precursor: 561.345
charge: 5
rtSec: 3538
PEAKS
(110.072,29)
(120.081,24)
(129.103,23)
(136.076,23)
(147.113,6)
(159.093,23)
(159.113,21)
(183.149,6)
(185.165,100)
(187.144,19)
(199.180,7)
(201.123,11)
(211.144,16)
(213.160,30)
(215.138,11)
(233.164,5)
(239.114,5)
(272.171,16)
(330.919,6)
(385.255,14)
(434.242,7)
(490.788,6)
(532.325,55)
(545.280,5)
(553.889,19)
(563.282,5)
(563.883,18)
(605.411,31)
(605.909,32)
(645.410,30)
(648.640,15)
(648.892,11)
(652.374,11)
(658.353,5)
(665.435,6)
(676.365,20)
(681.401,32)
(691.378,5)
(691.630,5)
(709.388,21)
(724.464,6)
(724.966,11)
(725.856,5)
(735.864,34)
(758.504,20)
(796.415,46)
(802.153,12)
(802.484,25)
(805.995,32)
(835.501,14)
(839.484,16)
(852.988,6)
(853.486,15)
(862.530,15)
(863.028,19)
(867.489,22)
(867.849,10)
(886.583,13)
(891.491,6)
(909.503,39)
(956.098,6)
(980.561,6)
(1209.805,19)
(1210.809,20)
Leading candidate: VLSVARPGLWLYTHPLIKLLFLPR
ID confidence: high
Mods: none
Elemental formula: C138H220N34O28
Intensity explained: 55%
Source protein: Cytosolic arginine sensor for mTORC1 subunit 1 (CASTOR1, Q8WTX7)
Location: 12-35
Protein's organism: Homo sapiens
Neutral mass: 2801.689 Da
Stretches of unproven order: V1-L2, S3-V4, A5-W10, T13-H14, P15-I17, P23-R24
Labelled peaks: 110.072 imm. H | 120.081 imm. F | 136.076 imm. Y | 159.093 imm. W | 183.149 internal PL-28 | 185.165 a2 | 201.123 internal LS | 211.144 internal PL | 213.160 b2 | 239.114 internal TH | 272.171 y2 | 385.255 y3 | 532.325 y4 | 605.411 y10^2 | 605.909 y10^2 13C | 645.410 y5 | 665.435 y11-17^2 | 724.464 y12^2 | 758.504 y6 | 802.153 y20^3 | 802.484 y20^3 13C | 805.995 y13^2 | 862.530 y14^2 | 863.028 y14^2 13C | 886.583 y7 | 1209.805 y10 | 1210.809 y10 13C

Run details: Species: Homo sapiens. Proteins were digested with trypsin. The data were collected using HCD fragmentation.